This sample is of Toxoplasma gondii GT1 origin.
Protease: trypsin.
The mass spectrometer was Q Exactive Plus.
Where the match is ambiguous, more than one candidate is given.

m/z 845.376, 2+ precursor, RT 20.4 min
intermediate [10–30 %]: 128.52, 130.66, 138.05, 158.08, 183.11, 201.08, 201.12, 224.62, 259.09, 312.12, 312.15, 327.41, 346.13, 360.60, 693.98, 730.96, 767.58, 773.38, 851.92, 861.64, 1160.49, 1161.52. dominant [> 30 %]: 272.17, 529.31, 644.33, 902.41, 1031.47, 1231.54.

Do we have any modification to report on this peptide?
Modifications to report: none.

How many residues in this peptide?
14 residues in total.

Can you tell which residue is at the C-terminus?
Arginine, written R.

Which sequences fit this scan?
LSEEAEEEEDEKPR, very high

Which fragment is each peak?
183.11 → b2-H2O
201.08 → internal EA
201.12 → b2
259.09 → internal EE
272.17 → y2
312.15 → b3-H2O
346.13 → internal SEE
529.31 → y4
644.33 → y5
773.38 → y6
902.41 → y7
1031.47 → y8
1160.49 → y9
1231.54 → y10

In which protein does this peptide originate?
Putative nucleolar protein 5 (TGGT1_205510, S7UUJ5), residues 468 to 481.

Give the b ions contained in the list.
b2.

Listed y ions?
y2, y4, y5, y6, y7, y8, y9 and y10.